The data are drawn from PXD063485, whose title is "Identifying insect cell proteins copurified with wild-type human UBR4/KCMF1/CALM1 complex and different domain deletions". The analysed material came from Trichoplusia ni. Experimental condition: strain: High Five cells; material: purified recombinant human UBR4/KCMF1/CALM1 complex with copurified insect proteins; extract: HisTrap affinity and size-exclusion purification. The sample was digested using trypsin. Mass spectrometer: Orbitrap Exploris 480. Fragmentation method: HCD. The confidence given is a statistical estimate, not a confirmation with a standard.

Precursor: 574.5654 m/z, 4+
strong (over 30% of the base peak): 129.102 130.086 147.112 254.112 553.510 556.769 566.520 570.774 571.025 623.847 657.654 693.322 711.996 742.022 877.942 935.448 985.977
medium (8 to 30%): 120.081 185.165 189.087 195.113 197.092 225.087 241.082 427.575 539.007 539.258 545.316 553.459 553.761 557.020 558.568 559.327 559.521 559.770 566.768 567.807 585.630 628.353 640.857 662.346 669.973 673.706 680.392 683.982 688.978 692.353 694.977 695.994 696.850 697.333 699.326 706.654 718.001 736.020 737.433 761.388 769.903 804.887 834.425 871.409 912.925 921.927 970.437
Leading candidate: [Carbamidomethyl]-VLVHNVRELEILMM[Oxidation]QNRK
Confidence in the match: 30%
Alternative assignments: VLVH[Carbamidomethyl]NVRELEILMM[Oxidation]QNRK (prob. 5%)
The peaks do not settle the modification site.
Annotated peaks, assuming the first:
a1	129.102
y1	147.112
b10++	623.847
y1-NH3	130.086
b11++	680.392
y5	692.353
y4	545.316
b9++	559.327
y5-CH4SO	628.353
prec-CH4SO++++	558.568